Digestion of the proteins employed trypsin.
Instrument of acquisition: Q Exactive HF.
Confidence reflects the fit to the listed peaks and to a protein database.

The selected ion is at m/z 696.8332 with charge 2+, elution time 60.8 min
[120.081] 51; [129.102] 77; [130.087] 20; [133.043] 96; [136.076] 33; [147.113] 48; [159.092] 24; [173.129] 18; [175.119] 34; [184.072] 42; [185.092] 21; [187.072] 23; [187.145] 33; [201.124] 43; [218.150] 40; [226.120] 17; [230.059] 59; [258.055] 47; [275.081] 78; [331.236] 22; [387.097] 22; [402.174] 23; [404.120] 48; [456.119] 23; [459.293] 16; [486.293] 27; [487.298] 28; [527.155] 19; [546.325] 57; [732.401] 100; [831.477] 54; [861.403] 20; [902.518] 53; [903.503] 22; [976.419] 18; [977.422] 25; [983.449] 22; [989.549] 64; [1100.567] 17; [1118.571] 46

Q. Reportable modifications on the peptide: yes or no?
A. Yes, this peptide carries carbamidomethylation on C1.

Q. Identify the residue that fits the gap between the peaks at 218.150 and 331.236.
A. The separation is 113.086, consistent with leucine or isoleucine (L/I) at residue mass 113.084.

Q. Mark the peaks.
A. {"147.113": "y1", "218.150": "y2", "331.236": "y3", "459.293": "y4", "546.325": "y5", "732.401": "y6", "831.477": "y7", "902.518": "y8", "989.549": "y9", "1118.571": "y10", "275.081": "b2", "404.120": "b3", "129.102": "y1-H2O", "130.087": "y1-NH3", "201.124": "y2-NH3", "1100.567": "y10-H2O", "258.055": "b2-NH3", "387.097": "b3-NH3", "133.043": "a1", "402.174": "internal-WSQ", "159.092": "immonium W"}

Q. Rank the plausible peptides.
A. C(+57.02)NESAVWSQLAK - 99%